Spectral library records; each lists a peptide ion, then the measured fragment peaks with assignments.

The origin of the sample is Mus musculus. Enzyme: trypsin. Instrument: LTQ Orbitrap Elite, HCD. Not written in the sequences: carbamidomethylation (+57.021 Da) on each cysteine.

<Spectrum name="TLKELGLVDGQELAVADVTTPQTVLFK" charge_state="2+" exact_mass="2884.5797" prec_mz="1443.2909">
<mz>129.102 175.119 178.280 178.299 183.149 211.143 294.181 303.178 327.167 340.186 407.267 408.220 426.232 427.222 472.276 510.257 528.275 541.336 585.359 607.381 617.314 640.401 755.454 828.416 832.492 854.533 927.486 933.536 969.557 1018.512 1034.578 1133.644 1182.624 1248.686 1249.687 1283.703 1284.677 1305.106 1319.708 1331.702 1336.709 1337.163 1396.789 1397.753 1418.781 1425.719 1434.288 1434.746 1435.224 1456.646 1467.786 1468.784 1489.817 1566.862 1602.899 1637.895 1645.722 1732.946 1752.905 1753.952 1773.816 1774.798 1917.027 1959.886</mz>
<RelativeIntensity>315 173 664 154 146 153 96 125 114 223 234 100 117 106 173 96 124 138 143 132 666 207 243 92 999 275 92 239 452 102 252 208 88 162 189 107 150 141 382 141 167 104 111 106 240 99 114 436 472 92 95 111 205 186 116 93 514 93 185 123 96 107 144 106</RelativeIntensity>
<annotation>"y1-H2O" "" "" "" "" "" "y2" "" "int(TPQ)" "" "y3" "" "int(PQTV)" "" "b4" "" "" "" "b5" "y5" "" "" "b7" "" "y7" "b8" "" "y8" "b9" "" "y9" "y10" "" "y11" "y11 iso1" "b12" "" "" "y12" "" "" "" "b13" "" "y13" "" "precursor-H2O^2" "" "" "" "b14" "b14 iso1" "y14" "b15" "y15" "b16" "" "" "b17" "" "" "" "y18" ""</annotation>
</Spectrum>
Confidence in the match: 0.90

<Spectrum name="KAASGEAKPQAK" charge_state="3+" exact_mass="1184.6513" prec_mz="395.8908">
<mz>129.101 129.113 130.085 136.075 141.102 143.081 147.112 173.091 175.118 178.275 178.294 186.123 200.138 210.023 222.132 226.117 237.122 240.134 244.163 268.125 273.652 278.022 279.651 292.028 305.672 306.165 307.007 314.678 315.215 320.681 321.701 335.872 372.183 377.193 379.898 386.192 386.690 387.197 387.685 389.883 390.212 443.258 458.246 463.205 468.200 478.776 481.211 485.256 493.762 505.760 520.771 522.291 528.779 529.277 544.269 558.293 571.353 589.330 591.306 615.303 628.347 642.387 644.277 653.320</mz>
<RelativeIntensity>999 41 177 97 55 66 350 42 252 65 123 52 70 144 51 89 82 52 45 43 42 79 305 56 100 196 117 116 41 48 45 67 46 69 44 52 79 84 108 72 307 253 102 41 64 52 73 43 102 48 41 139 69 248 51 215 66 47 54 53 261 43 57 104</RelativeIntensity>
<annotation>"y1-H2O" "" "y1-NH3" "" "" "" "y1" "" "" "" "" "" "b2" "" "y4^2" "" "" "" "" "" "" "" "" "" "" "" "" "" "" "" "y6^2" "" "" "" "" "" "" "" "" "precursor-H2O^3" "precursor-NH3^3" "y4" "y9^2" "" "" "" "" "" "y10^2" "" "y11-NH3^2" "" "" "y11^2" "b6" "" "y5" "" "" "b7" "" "y6" "" ""</annotation>
</Spectrum>
Confidence in the match: 0.99

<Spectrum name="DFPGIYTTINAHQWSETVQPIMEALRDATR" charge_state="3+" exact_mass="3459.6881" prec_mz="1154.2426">
<mz>120.081 129.102 136.076 155.081 175.119 178.278 178.298 235.108 240.170 263.102 268.165 347.203 380.192 417.177 431.227 615.313 636.846 767.416 800.926 802.447 908.955 909.472 924.125 965.463 966.481 978.145 1002.004 1015.846 1055.531 1061.196 1066.027 1066.872 1067.204 1116.229 1134.563 1142.038 1148.568 1148.941 1170.581 1175.569 1227.107 1227.602 1270.655 1282.634 1283.638 1311.689 1326.190 1334.177 1334.670 1336.221 1375.703 1376.697 1384.690 1385.191 1386.160 1427.729 1435.774 1436.254 1457.721 1466.219 1468.161 1485.302 1551.272 1599.804</mz>
<RelativeIntensity>105 112 93 206 84 435 276 252 148 88 179 155 74 125 64 56 88 56 77 60 61 101 73 85 73 155 89 59 56 130 81 425 999 87 141 73 70 79 146 55 180 440 65 64 156 56 58 68 258 192 84 90 210 432 73 63 80 76 82 366 56 66 94 111</RelativeIntensity>
<annotation>"imm(F)" "" "imm(Y)" "" "y1" "" "" "a2" "" "b2" "int(PGI)" "y3" "" "b4" "int(PGIY)" "" "y11^2" "" "y14^2" "y7" "y16^2" "" "" "" "" "" "y17^2" "" "" "" "y18^2" "y28^3" "y28^3 iso1" "" "y19^2" "" "precursor-NH3^3" "" "" "b11-H2O" "y21^2" "y21^2 iso1" "" "" "y22^2" "" "" "y23^2" "" "" "" "" "y24^2" "y24^2 iso1" "" "" "" "" "y25-NH3^2" "y25^2" "" "" "y27^2" "y28^2"</annotation>
</Spectrum>
Confidence in the match: 0.90